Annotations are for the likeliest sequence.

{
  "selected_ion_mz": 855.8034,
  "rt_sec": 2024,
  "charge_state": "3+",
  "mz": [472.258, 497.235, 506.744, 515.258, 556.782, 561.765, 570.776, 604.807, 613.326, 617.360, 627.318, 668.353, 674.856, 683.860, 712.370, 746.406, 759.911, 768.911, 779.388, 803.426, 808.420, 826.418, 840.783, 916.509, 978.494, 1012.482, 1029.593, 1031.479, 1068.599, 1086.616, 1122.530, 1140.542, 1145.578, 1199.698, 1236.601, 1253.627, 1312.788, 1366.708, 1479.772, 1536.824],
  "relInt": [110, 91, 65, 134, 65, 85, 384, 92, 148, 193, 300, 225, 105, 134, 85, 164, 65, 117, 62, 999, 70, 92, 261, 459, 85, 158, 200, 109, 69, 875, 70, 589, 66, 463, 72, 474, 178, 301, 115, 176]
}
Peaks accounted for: 617.360 = y7, 746.406 = y8 +E, 803.426 = y9 +G, 916.509 = y10 +I, 1029.593 = y11 +L, 1086.616 = y12 +G, 1199.698 = y13 +L, 1312.788 = y14 +L, 668.353 = b6, 826.418 = b8 +GT, 1012.482 = b9 +E[Carbamidomethyl], 506.744 = b9²⁺, 1140.542 = b10 +Q, 570.776 = b10²⁺, 1253.627 = b11 +I, 627.318 = b11²⁺, 1366.708 = b12 +L, 683.860 = b12²⁺, 1536.824 = b14 +LG, 768.911 = b14²⁺, 1068.599 = y12-H2O, 1122.530 = b10-H2O, 561.765 = b10-H2O²⁺, 1236.601 = b11-NH3, 674.856 = b12-H2O²⁺, 759.911 = b14-H2O²⁺
Possible identities:
  LGHNFVGTE[Carbamidomethyl]QILLGLIGEGTGIAAK (90%)
Precursor mass error: -3.1 ppm
Intensity explained: 82%
Bonds covered: 12 of 24
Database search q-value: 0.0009
Measured neutral mass: 2564.388 Da
Residues whose order the peaks leave open: L1-V6, G7-T8, G19-K25

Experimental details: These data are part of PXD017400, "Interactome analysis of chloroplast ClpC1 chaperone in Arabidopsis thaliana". Species: Arabidopsis thaliana. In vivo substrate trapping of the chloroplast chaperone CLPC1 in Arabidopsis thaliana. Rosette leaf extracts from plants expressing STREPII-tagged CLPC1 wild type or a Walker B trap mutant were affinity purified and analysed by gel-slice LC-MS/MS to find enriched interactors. Sample details: material: rosette leaf, StrepTactin affinity eluate. The proteins were cleaved with trypsin. The spectra were recorded on Q Exactive.